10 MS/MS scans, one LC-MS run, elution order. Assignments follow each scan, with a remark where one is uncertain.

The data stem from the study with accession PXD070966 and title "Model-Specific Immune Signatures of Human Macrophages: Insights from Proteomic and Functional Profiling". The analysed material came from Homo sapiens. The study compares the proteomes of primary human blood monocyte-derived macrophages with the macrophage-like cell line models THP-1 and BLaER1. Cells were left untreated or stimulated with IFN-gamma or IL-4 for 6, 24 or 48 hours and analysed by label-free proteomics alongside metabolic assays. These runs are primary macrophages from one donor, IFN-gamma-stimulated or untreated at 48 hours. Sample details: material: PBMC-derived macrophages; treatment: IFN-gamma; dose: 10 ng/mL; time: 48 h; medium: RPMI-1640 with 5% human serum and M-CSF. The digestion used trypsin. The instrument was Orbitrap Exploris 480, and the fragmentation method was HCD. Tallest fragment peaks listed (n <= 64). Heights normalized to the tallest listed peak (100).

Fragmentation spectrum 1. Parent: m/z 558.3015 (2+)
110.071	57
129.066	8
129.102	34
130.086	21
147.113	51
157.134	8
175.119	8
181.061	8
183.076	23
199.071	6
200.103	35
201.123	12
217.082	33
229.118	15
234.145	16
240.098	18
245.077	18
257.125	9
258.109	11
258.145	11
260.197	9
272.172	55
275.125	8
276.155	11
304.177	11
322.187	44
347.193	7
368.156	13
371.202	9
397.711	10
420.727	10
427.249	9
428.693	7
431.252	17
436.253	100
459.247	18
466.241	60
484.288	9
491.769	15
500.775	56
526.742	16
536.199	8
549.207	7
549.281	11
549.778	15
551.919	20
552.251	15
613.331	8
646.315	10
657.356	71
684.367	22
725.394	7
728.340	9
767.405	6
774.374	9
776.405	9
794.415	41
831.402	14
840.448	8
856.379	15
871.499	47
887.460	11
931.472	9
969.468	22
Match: AIHHPNVAEK
Certainty: 0.99
Modifications: none
Cleavages seen: 6 of 9
Order taken from the database: A1-I2, P5-V7
Ions assigned: 147.11 = y1, 276.16 = y2, 347.19 = y3, 657.36 = y6, 794.42 = y7, 397.71 = y7^2, 931.47 = y8, 466.24 = y8^2, 322.19 = b3, 459.25 = b4, 840.45 = b8, 420.73 = b8^2, 129.10 = y1-18, 130.09 = y1-17, 258.15 = y2-18, 776.41 = y7-18, 304.18 = b3-18, 157.13 = a2, 431.25 = a4, 110.07 = imm H

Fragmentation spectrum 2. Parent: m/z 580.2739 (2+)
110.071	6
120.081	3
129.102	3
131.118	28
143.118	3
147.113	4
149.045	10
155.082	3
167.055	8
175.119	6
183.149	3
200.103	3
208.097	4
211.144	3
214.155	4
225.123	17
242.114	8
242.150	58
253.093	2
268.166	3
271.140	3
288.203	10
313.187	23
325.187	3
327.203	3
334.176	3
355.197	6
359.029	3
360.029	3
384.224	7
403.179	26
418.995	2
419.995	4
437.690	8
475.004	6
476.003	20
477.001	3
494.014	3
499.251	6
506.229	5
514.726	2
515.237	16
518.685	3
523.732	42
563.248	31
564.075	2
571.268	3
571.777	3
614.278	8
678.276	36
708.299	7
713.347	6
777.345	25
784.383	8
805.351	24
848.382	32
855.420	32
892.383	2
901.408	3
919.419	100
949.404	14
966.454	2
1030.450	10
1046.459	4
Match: IPGSPPESM[Dioxidation]GR
Certainty: 0.85
Close rivals: something unlisted - 0.15
Modifications: dioxidation on M9
Cleavages seen: 6 of 10
Protein's organism: Homo sapiens
Order taken from the database: P6-G10
Ions assigned: 175.12 = y1, 708.30 = y6, 805.35 = y7, 403.18 = y7^2, 892.38 = y8, 949.40 = y9, 1046.46 = y10, 523.73 = y10^2, 211.14 = b2, 268.17 = b3, 355.20 = b4, 437.69 = y8-18^2, 514.73 = y10-18^2, 183.15 = a2, 327.20 = a4, 571.27 = precursor-18^2, 242.11 = int PGS

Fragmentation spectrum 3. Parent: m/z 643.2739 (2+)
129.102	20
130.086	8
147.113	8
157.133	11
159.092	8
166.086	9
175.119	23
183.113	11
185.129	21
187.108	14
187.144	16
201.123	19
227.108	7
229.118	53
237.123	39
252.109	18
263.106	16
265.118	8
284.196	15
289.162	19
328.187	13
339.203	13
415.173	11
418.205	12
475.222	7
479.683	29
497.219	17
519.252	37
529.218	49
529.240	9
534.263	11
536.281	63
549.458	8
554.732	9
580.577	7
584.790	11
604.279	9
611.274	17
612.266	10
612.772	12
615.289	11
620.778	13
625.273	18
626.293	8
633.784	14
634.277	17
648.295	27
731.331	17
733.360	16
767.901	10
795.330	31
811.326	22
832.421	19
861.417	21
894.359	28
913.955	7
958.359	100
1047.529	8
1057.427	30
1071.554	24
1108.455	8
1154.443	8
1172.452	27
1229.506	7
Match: LDVM[Oxidation]M[Dioxidation]ETENR
Certainty: 0.90
Modifications: oxidation on M4 and dioxidation on M5
Cleavages seen: 9 of 9
Protein's organism: Homo sapiens
Order taken from the database: none
Ions assigned: 175.12 = y1, 289.16 = y2, 418.21 = y3, 519.25 = y4, 648.30 = y5, 811.33 = y6, 958.36 = y7, 479.68 = y7^2, 1057.43 = y8, 529.22 = y8^2, 1172.45 = y9, 229.12 = b2, 328.19 = b3, 475.22 = b4, 894.36 = y7-64, 497.22 = y8-64^2, 1108.46 = y9-64, 1154.44 = y9-18, 201.12 = a2, 611.27 = precursor-64^2

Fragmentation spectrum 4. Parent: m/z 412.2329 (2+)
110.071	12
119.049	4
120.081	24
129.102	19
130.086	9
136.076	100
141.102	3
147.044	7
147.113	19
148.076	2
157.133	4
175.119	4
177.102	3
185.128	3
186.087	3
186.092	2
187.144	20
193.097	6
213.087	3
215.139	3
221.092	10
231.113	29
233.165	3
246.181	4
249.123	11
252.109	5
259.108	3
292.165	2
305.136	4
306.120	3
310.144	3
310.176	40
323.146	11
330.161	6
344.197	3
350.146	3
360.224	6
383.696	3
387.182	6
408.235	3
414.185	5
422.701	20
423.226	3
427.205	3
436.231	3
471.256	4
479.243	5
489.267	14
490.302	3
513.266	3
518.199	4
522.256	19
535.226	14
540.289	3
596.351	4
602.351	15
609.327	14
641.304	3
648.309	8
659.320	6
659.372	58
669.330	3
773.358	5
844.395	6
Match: TISVIM[Dioxidation]K
Certainty: 0.40
Close rivals: something unlisted - 0.60
Ions assigned: 147.11 = y1, 310.14 = y2, 423.23 = y3, 609.33 = y5, 215.14 = b2, 129.10 = y1-18, 130.09 = y1-17, 187.14 = a2

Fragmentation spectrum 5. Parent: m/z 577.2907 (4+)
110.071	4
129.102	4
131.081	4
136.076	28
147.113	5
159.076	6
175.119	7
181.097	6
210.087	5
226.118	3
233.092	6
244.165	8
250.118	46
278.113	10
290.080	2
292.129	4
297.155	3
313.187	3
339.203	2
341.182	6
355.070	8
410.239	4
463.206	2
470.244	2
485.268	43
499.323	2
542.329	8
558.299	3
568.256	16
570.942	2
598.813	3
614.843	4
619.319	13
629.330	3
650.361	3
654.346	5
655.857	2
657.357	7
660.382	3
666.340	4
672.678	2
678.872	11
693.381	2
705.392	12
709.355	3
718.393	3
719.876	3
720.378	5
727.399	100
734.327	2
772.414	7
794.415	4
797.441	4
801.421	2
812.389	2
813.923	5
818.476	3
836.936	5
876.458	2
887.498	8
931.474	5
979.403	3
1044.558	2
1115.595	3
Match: YQEGGVESAFHK[Carbamidomethyl]TSTGAPAAIK
Certainty: 0.30
Close rivals: YQEGGVESAFH[Carbamidomethyl]KTSTGAPAAIK - 0.05; something unlisted - 0.65
Ions assigned (first sequence): 147.11 = y1, 499.32 = y5, 693.38 = y13^2, 772.41 = y15^2, 836.94 = y16^2, 558.30 = y16^3, 629.33 = y19^3, 292.13 = b2, 129.10 = y1-18, 110.07 = imm H, 136.08 = imm Y

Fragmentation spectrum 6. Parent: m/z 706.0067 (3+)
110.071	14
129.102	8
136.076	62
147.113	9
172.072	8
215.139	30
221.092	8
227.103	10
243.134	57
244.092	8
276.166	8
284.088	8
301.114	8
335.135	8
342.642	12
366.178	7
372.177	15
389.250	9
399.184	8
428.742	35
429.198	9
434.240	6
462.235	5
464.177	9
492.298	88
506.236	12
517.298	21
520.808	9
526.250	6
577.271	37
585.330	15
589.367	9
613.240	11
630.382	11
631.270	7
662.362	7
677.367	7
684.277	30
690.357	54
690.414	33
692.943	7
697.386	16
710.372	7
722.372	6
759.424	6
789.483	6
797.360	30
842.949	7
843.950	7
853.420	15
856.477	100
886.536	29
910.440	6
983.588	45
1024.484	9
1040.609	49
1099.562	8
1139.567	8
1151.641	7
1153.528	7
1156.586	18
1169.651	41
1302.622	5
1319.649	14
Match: H[Oxidation]IDC[Carbamidomethyl]AAIYGNEPEIGEALK
Certainty: 0.60
Close rivals: something unlisted - 0.40
Ions assigned: 147.11 = y1, 517.30 = y5, 630.38 = y6, 759.42 = y7, 856.48 = y8, 428.74 = y8^2, 1099.56 = y10, 1156.59 = y11, 1319.65 = y12, 613.24 = b5, 684.28 = b6, 342.64 = b6^2, 797.36 = b7, 399.18 = b7^2, 129.10 = y1-18, 1139.57 = y11-17, 1302.62 = y12-17, 301.11 = int GNE, 335.14 = int YGN, 429.20 = int EIGE, 464.18 = int YGNE, 526.25 = int PEIGE, 110.07 = imm H, 136.08 = imm Y

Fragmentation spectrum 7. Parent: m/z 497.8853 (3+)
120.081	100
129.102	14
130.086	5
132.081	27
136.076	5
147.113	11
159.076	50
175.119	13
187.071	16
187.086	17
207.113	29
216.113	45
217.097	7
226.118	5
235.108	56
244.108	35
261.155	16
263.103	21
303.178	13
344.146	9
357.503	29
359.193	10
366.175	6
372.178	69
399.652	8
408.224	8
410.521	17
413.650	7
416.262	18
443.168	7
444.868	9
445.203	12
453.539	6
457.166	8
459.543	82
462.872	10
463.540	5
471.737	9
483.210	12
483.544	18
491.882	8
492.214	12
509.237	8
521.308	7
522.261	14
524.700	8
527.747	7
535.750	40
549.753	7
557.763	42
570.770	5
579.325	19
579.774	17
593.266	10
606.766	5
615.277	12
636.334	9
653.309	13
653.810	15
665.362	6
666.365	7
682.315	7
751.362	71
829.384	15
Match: DFDPAVTEYIQR with a calcium ion in place of two protons (+37.947 Da) (unlocalised)
Certainty: 0.90
Protein's organism: Homo sapiens
Ions assigned: 175.12 = y1, 303.18 = y2, 416.26 = y3, 579.33 = y4, 509.24 = y8^2, 557.76 = y9^2, 372.18 = y9^3, 615.28 = y10^2, 410.52 = y10^3, 459.54 = y11^3, 263.10 = b2, 606.77 = y10-17^2, 235.11 = a2, 491.88 = precursor-18^3, 492.21 = precursor-17^3, 120.08 = imm F, 136.08 = imm Y

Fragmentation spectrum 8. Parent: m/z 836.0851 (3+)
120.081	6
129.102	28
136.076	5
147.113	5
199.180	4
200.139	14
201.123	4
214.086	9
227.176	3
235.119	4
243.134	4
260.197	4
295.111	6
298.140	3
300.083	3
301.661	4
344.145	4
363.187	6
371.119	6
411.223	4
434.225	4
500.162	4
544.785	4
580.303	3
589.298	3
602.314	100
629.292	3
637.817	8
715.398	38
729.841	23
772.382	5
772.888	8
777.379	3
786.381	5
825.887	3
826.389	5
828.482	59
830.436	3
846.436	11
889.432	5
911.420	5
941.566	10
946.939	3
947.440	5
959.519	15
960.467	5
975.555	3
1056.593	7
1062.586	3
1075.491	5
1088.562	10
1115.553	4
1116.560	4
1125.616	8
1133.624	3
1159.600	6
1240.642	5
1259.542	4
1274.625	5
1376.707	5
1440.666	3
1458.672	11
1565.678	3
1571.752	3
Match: no peptide assigned

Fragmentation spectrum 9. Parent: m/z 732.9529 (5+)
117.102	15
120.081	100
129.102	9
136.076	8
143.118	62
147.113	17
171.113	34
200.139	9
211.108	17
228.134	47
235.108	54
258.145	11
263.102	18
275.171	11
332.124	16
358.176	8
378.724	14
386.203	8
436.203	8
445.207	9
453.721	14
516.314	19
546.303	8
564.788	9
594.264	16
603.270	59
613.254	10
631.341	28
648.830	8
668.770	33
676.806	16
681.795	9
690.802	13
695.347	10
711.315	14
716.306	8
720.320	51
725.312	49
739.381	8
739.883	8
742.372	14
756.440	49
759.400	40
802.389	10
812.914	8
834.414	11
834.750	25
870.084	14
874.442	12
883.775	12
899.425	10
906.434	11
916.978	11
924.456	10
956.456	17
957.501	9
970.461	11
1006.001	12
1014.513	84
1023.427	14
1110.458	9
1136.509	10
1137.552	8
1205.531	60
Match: VQGSC[Carbamidomethyl]EGAHP[Oxidation]HLLLSFPYGHLSFGFM[Oxidation]QDLQQK
Certainty: 0.15
Close rivals: VQGSC[Carbamidomethyl]EGAHPH[Oxidation]LLLSFPYGHLSFGFM[Oxidation]QDLQQK - 0.10; VQGSC[Carbamidomethyl]EGAH[Oxidation]PHLLLSFPYGHLSFGFM[Oxidation]QDLQQK - 0.10; something unlisted - 0.65
Ions assigned (first sequence): 147.11 = y1, 275.17 = y2, 516.31 = y4, 631.34 = y5, 759.40 = y6, 906.43 = y7, 453.72 = y7^2, 956.46 = y16^2, 228.13 = b2, 870.08 = b24^3, 129.10 = y1-18, 258.15 = y2-17, 386.20 = y3-17, 742.37 = y6-17, 445.21 = y7-17^2, 899.43 = y15-17^2, 924.46 = y16-64^2, 211.11 = b2-17, 200.14 = a2, 120.08 = imm F, 136.08 = imm Y

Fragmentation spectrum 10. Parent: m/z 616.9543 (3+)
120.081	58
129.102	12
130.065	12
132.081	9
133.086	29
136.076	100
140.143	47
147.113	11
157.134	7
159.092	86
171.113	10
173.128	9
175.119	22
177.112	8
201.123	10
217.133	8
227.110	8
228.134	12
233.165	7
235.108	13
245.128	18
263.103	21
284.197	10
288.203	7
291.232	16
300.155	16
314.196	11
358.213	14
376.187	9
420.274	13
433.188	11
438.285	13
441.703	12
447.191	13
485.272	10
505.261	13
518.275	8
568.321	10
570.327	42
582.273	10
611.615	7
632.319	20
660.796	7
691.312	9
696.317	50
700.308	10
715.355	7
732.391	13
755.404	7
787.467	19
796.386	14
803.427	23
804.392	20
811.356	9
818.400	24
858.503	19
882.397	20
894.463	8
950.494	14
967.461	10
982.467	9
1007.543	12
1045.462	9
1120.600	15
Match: ADLM[Oxidation]PFLYWNMM[Dioxidation]LR
Certainty: 0.50
Close rivals: ADLM[Oxidation]PFLYWNM[Dioxidation]MLR - 0.40
Protein's organism: Homo sapiens
Ions assigned (first sequence): 175.12 = y1, 288.20 = y2, 582.27 = y4, 696.32 = y5, 882.40 = y6, 441.70 = y6^2, 1045.46 = y7, 300.16 = b3, 447.19 = b4, 691.31 = b6, 804.39 = b7, 967.46 = b8, 433.19 = y6-17^2, 217.13 = int PF-28, 245.13 = int PF, 358.21 = int PFL, 120.08 = imm F, 136.08 = imm Y, 159.09 = imm W